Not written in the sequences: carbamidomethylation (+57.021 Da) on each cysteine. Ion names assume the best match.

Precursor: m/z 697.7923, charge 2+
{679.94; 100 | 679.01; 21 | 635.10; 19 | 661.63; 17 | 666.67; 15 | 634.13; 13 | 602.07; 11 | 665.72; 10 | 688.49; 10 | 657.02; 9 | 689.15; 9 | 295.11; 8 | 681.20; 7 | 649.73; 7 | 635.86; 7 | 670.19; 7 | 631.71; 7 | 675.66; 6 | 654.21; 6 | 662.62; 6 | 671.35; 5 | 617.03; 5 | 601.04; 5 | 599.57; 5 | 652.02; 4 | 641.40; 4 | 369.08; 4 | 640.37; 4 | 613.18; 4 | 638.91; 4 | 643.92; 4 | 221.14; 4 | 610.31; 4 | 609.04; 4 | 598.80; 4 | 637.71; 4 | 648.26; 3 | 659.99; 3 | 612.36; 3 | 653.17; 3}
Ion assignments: 635.10 (y6)
Sequence: SSDNQNGGGNTESK
Confidence in the match: 60%
Alternatives: something unlisted 40%
Measured neutral mass: 1393.570 Da

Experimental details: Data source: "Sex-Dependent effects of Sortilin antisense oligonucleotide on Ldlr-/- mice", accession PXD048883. Source organism: Mus musculus. Experimental condition: material: aortic arch; genotype: Ldlr knockout; medium: high-fat diet; time: 15 weeks of treatment; treatment: control antisense oligonucleotide (ASO-CT). Proteolytic enzyme: trypsin. Measured on Orbitrap Fusion Lumos (CID). Fragment masses are of low resolution, good to about 0.5 m/z.